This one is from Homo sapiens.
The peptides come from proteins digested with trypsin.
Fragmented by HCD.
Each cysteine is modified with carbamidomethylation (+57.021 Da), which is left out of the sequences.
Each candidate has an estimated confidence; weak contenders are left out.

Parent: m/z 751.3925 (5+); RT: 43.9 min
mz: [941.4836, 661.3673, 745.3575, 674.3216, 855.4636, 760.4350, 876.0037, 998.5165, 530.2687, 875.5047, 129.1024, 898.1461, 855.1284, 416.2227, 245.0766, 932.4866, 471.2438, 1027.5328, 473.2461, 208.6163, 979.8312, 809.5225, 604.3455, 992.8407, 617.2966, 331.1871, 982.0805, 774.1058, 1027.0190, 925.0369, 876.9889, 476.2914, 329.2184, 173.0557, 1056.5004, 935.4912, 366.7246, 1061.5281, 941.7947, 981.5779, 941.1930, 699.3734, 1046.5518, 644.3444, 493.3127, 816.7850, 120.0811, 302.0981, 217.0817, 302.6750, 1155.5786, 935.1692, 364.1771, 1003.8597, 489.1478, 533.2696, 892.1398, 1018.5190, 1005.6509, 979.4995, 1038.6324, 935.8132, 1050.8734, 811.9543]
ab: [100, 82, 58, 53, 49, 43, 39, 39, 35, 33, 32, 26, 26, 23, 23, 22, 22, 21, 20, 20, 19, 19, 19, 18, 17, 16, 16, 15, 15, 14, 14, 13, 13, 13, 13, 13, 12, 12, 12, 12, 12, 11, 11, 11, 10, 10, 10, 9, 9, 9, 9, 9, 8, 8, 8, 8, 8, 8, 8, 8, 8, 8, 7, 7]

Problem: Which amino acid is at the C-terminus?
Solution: Arginine, written R.

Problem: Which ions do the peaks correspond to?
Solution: y4 (416.2227); y4^2+ (208.6163); y5 (473.2461); y6 (530.2687); y7 (617.2966); y8 (674.3216); y9 (745.3575); y11 (941.4836); y11^2+ (471.2438); y12 (1056.5004); y13 (1155.5786); y18^2+ (875.5047); y19^2+ (925.0369); y20^2+ (981.5779); y24^3+ (816.7850); y25^3+ (855.1284); y26^3+ (898.1461); y28^3+ (979.4995); y29^3+ (998.5165); b3 (329.2184); b4 (476.2914); b5 (604.3455); b5^2+ (302.6750); b6 (661.3673); b6^2+ (331.1871); b7 (760.4350); b9 (932.4866); b10 (1061.5281); y9-18^2+ (364.1771); b6-17 (644.3444); internal GD (173.0557); internal DE-28 (217.0817); internal DE (245.0766); internal GDE (302.0981); internal DEED (489.1478); imm(F) (120.0811); y25^3+ iso1 (855.4636); y18^2+ iso1 (876.0037); y28^3+ iso1 (979.8312); y20^2+ iso1 (982.0805)

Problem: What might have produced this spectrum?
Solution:
  KVTFQGVGDEEDEDEIIVPKKKLVDPVAGSGGPGSR: 99%

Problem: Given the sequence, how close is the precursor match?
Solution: Error -0.2 ppm vs. calculated m/z 751.3926.

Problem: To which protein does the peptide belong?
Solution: CD2 antigen cytoplasmic tail-binding protein 2 (CD2BP2, O95400), residues 5 to 40.